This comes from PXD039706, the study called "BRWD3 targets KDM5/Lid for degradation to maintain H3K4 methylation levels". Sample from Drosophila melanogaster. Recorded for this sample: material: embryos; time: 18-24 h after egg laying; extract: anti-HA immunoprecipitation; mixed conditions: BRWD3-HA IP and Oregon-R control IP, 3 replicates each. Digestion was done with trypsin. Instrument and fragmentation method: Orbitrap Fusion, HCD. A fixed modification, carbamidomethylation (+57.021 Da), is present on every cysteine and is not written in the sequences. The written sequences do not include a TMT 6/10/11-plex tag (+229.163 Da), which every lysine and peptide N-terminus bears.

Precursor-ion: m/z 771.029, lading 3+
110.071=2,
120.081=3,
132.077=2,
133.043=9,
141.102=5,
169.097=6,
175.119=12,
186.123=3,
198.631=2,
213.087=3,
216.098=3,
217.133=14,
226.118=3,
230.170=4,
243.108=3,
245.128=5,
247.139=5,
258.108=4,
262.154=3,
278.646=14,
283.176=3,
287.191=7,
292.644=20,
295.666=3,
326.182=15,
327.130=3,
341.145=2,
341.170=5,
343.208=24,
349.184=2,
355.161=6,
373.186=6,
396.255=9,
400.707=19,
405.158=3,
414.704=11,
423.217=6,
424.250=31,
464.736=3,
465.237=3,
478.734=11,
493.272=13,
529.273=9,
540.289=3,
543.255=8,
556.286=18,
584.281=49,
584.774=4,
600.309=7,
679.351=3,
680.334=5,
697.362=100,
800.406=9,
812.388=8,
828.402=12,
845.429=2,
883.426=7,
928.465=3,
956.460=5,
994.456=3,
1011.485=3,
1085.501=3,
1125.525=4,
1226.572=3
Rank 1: GHCPFQETNQADPAGEPAR
Confidence: secure, 99%
Mods: only the fixed ones
Formula: C94[13C]4H148N29[15N]O33S
Monoisotopic mass: 2310.0650 Da
Bonds covered: 16 of 18
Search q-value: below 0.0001
Protein: Protein ref(2)P (ref(2)P, P14199)
Protein's organism: Drosophila melanogaster
Precursor neutral mass: 2310.065 Da
Ion assignments: 110.071 imm H | 120.081 imm F | 133.043 imm C(cam) | 141.102 internal PA-CO | 169.097 internal PA | 175.119 y1 | 213.087 internal DP | 216.098 internal TN | 217.133 internal PF-CO | 226.118 internal PAG | 230.170 cleaved tag | 243.108 internal NQ | 245.128 internal PF | 258.108 internal QE | 287.191 b1 | 292.644 b3²⁺ | 326.182 y3-NH3 | 341.145 internal DPAG | 341.170 b4²⁺ | 343.208 y3 | 349.184 y7²⁺ | 355.161 internal ADPA | 373.186 internal PFQ | 396.255 a2 | 405.158 internal CPF | 414.704 b5²⁺ | 424.250 b2 | 478.734 b6²⁺ | 529.273 y5 | 543.255 b7²⁺ | 556.286 a3 | 584.281 b3 | 584.774 b8-H2O²⁺ | 600.309 y6 | 679.351 y7-H2O | 680.334 y7-NH3 | 697.362 y7 | 800.406 a5 | 812.388 y8 | 828.402 b5 | 883.426 y9 | 928.465 a6 | 956.460 b6 | 994.456 y10-NH3 | 1011.485 y10 | 1085.501 b7 | 1125.525 y11 | 1226.572 y12